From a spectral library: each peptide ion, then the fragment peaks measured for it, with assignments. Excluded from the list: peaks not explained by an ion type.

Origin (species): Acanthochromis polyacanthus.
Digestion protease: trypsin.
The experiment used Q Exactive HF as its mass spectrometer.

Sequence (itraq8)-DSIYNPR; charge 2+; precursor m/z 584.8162
112.087:29 [Imm-R-NH3]
136.076:44 [Imm-Y]
158.093:21 [y(1)-NH3+]
175.119:59 [y(1)+]
255.145:100 [y(2)-NH3+]
272.171:62 [y(2)+]
278.113:8 [int(YN)]
369.190:22 [y(3)-NH3+]
386.213:7 [y(3)+]
420.236:66 [b(1)+]
507.271:14 [b(2)+]
549.279:12 [y(4)+]
592.354:8 [a(3)+]
602.340:8 [b(3)-H2O+]
620.352:21 [b(3)+]
749.399:72 [y(6)+]
783.417:25 [b(4)+]
897.456:9 [b(5)+]
Confidence: 0.99

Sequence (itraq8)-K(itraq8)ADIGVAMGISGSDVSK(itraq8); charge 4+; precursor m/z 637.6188
104.053:9 [Imm-M]
214.083:7 [int(SGS-H2O)]
232.093:6 [int(SGS)]
258.144:5 [int(GIS)]
305.210:26 [cleaved tag]
347.120:13 [int(SGSD)]
369.260:8 [b(1)++]
451.316:70 [y(1)+]
462.289:13 [b(3)++]
538.348:100 [y(2)+]
547.342:19 [b(5)++]
596.878:18 [b(6)++]
632.397:29 [b(7)++]
697.914:7 [b(8)++]
726.427:27 [b(9)++]
752.444:9 [y(4)+]
923.571:6 [b(3)+]
983.525:10 [y(7)+]
Confidence: 0.99